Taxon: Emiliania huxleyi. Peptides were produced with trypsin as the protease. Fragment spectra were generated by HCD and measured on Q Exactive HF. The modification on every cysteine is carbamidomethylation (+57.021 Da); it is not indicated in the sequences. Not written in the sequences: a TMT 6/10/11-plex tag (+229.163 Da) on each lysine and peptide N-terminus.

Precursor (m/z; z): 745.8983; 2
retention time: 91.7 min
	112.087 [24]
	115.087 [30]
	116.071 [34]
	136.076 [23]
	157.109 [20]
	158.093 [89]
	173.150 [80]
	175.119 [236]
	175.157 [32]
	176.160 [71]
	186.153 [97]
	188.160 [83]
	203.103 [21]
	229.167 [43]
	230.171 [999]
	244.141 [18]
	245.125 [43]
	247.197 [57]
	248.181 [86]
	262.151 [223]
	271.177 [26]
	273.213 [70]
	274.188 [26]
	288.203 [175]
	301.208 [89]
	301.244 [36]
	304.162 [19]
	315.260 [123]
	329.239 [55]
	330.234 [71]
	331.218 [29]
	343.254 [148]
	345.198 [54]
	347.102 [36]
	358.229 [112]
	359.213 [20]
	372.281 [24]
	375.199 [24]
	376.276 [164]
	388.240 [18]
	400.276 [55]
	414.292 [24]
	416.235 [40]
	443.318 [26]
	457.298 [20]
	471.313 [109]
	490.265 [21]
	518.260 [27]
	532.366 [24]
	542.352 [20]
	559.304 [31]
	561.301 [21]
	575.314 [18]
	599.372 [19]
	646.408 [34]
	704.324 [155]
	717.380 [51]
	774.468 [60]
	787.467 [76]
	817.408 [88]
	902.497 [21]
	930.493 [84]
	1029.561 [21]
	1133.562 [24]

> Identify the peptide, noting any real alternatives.
QCADLLVAESR [99%]

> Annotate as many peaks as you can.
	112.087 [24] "Imm-R-NH3"
	115.087 [30] "?"
	116.071 [34] "?"
	136.076 [23] "?"
	157.109 [20] "y1-H2O+"
	158.093 [89] "y1-NH3+"
	173.150 [80] "?"
	175.119 [236] "y1+"
	175.157 [32] "?"
	176.160 [71] "?"
	186.153 [97] "?"
	188.160 [83] "?"
	203.103 [21] "?"
	229.167 [43] "?"
	230.171 [999] "tag ion"
	244.141 [18] "y2-H2O+"
	245.125 [43] "y2-NH3+"
	247.197 [57] "?"
	248.181 [86] "?"
	262.151 [223] "y2+"
	271.177 [26] "?"
	273.213 [70] "?"
	274.188 [26] "?"
	288.203 [175] "?"
	301.208 [89] "?"
	301.244 [36] "?"
	304.162 [19] "?"
	315.260 [123] "?"
	329.239 [55] "?"
	330.234 [71] "a1+"
	331.218 [29] "?"
	343.254 [148] "?"
	345.198 [54] "?"
	347.102 [36] "int. CAD"
	358.229 [112] "b1+"
	359.213 [20] "?"
	372.281 [24] "?"
	375.199 [24] "?"
	376.276 [164] "?"
	388.240 [18] "?"
	400.276 [55] "?"
	414.292 [24] "?"
	416.235 [40] "?"
	443.318 [26] "?"
	457.298 [20] "?"
	471.313 [109] "?"
	490.265 [21] "a2+"
	518.260 [27] "b2+"
	532.366 [24] "?"
	542.352 [20] "?"
	559.304 [31] "?"
	561.301 [21] "y5+"
	575.314 [18] "?"
	599.372 [19] "?"
	646.408 [34] "?"
	704.324 [155] "b4+"
	717.380 [51] "?"
	774.468 [60] "?"
	787.467 [76] "y7+"
	817.408 [88] "b5+"
	902.497 [21] "y8+"
	930.493 [84] "b6+"
	1029.561 [21] "b7+"
	1133.562 [24] "y10+"

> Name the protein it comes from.
aspartate kinase (EMIHUDRAFT_236897, R1EHM6), residues 88 to 98.

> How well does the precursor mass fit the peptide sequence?
theoretical_mz=745.8954; error=+3.9 ppm.